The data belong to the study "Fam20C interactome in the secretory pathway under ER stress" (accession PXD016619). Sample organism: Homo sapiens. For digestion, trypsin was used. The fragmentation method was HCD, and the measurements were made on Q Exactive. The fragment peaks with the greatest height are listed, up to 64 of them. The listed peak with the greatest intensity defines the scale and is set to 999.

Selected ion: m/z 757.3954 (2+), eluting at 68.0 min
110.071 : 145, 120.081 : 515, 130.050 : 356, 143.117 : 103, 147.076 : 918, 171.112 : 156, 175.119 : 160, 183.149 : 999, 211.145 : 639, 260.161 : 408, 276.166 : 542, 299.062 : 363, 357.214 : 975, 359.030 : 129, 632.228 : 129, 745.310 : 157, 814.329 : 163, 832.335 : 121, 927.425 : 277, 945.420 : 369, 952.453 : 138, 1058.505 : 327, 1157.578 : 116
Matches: {"YSHDELSILVPLQ": 0.99}
Formula: C69H108N16O22
Monoisotopic mass: 1512.7824 Da
Cleavages seen: 8 of 12
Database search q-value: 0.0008
Protein: Extracellular serine/threonine protein kinase FAM20C (FAM20C, Q8IXL6)
Organism: Homo sapiens
Observed mass: 1512.776 Da
Residues whose order the peaks leave open: Y1-E5
Annotation:
147.08,y1
260.16,y2
357.21,y3
632.23,b5
745.31,b6
832.34,b7
945.42,b8
1058.51,b9
1157.58,b10
130.05,y1-NH3
814.33,b7-H2O
927.43,b8-H2O
183.15,int PL-CO
211.15,int PL
110.07,imm(H)